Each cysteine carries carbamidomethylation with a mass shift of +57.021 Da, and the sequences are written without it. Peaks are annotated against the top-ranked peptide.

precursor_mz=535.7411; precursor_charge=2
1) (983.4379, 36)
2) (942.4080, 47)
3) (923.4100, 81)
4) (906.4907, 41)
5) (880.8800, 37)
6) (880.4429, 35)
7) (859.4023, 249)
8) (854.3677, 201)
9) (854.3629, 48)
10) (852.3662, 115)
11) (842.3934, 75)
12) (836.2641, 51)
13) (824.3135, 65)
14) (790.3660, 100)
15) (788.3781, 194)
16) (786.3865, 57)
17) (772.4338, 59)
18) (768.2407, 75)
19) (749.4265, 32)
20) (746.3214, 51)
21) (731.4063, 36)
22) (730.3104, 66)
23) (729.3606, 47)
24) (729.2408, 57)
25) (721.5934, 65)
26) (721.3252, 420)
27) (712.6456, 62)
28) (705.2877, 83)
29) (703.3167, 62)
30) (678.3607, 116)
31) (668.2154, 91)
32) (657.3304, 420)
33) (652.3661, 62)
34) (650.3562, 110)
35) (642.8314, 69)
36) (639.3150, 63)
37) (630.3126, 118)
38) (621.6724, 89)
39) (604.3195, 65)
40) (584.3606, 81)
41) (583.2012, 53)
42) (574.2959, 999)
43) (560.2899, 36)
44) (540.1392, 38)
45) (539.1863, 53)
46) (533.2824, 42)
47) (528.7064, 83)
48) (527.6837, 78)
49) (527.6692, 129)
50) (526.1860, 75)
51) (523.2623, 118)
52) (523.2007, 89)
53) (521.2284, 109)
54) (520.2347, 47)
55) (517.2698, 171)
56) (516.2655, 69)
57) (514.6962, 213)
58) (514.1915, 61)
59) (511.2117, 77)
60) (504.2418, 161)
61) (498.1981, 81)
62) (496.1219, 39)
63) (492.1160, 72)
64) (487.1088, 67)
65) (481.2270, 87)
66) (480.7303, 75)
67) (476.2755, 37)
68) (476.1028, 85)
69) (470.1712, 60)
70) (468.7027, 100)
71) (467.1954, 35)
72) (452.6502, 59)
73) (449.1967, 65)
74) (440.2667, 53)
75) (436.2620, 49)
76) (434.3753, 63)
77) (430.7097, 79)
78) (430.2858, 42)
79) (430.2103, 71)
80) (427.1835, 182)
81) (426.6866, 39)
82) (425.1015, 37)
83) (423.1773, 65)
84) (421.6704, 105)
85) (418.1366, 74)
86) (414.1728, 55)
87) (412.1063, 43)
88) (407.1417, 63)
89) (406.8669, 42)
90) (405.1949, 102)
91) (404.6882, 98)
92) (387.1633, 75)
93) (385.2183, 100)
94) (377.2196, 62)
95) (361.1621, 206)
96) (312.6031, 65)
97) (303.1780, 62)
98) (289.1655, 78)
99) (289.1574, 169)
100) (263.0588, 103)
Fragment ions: 289.1655 y(3), 517.2698 y(5), 574.2959 y(6), 721.3252 y(7), 361.1621 y(7)++, 852.3662 y(8), 426.6866 y(8)++, 923.4100 y(9), 387.1633 y(4)-NH3, 657.3304 y(7)-CH4SO, 703.3167 y(7)-H2O, 859.4023 y(9)-CH4SO, 407.1417 int. AMM[Oxidation]G
Interpretation: FAMM[Oxidation]GLDGGR (prob. 0.99)
Error: -0.8 ppm
Matched intensity: 31%
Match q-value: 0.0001
From protein: Acyl-CoA dehydrogenase, short-chain specific (CCNA_01412, A0A0H3C6G8)
Taxon: Caulobacter vibrioides

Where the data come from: Derived from Caulobacter vibrioides NA1000. Sample conditions: strain: NA1000; material: whole cells. The digesting enzyme was trypsin. Instrument = timsTOF Pro.